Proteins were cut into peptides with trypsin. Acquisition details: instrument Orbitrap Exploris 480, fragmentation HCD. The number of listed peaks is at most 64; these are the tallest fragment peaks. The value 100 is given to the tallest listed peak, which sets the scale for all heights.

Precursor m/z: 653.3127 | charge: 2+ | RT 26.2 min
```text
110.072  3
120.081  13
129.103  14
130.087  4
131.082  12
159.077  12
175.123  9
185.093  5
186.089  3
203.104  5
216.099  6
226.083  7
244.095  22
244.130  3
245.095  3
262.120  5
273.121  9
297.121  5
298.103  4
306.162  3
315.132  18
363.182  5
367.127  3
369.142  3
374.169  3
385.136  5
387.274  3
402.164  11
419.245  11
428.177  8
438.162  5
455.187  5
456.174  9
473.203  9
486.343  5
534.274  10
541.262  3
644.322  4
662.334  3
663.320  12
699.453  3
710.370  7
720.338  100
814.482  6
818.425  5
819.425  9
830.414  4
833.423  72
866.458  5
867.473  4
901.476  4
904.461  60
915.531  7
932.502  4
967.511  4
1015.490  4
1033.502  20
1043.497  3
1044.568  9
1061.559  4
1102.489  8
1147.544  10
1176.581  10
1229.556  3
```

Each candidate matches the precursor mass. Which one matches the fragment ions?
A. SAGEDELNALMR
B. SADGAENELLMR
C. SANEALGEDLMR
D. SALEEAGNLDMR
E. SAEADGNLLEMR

C
b and y ions with a match: 5 for A, 6 for B, 13 for C, 4 for D and 3 for E.

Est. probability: 99%
Peak assignments:
y2	306.162
y3	419.245
y4	534.274
y5	663.320
y6	720.338
y7	833.423
y8	904.461
y9	1033.502
y10	1147.544
b2	159.077
b3	273.121
b4	402.164
b5	473.203
y9-18	1015.490
b4-17	385.136
b5-18	455.187
b5-17	456.174
a2	131.082
a4	374.169
internal AN	186.089
internal NE-28	216.099
internal NE-18	226.083
internal NE	244.095
internal ANE-18	297.121
internal ANE	315.132